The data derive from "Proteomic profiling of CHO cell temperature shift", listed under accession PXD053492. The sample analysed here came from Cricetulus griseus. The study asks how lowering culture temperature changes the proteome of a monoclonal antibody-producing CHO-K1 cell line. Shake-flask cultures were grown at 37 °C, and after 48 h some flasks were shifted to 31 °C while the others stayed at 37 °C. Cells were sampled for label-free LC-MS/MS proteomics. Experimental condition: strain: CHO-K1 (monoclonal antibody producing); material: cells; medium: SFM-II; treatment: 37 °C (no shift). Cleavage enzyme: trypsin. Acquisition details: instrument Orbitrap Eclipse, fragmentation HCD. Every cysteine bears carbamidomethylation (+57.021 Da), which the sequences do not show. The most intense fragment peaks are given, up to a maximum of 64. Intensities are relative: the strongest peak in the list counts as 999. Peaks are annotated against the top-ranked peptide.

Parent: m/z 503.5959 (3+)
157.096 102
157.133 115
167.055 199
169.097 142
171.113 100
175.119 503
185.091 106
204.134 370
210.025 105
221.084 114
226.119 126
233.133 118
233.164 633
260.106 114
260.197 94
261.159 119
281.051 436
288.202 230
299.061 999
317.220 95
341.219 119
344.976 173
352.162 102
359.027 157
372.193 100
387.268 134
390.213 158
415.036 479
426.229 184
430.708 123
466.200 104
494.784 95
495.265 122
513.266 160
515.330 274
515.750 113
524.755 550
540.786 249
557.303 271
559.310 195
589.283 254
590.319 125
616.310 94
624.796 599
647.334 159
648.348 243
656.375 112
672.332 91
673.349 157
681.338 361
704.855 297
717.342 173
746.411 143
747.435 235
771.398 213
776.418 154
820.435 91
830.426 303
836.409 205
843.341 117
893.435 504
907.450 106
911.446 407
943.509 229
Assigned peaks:
557.303,y5
656.375,y6
771.398,y7
185.091,b2
513.266,b5
157.096,a2
What it could be:
1) SPQLSPQDVTTHAK (0.80)
2) another sequence or form (0.20)
Neutral mass: 1507.766 Da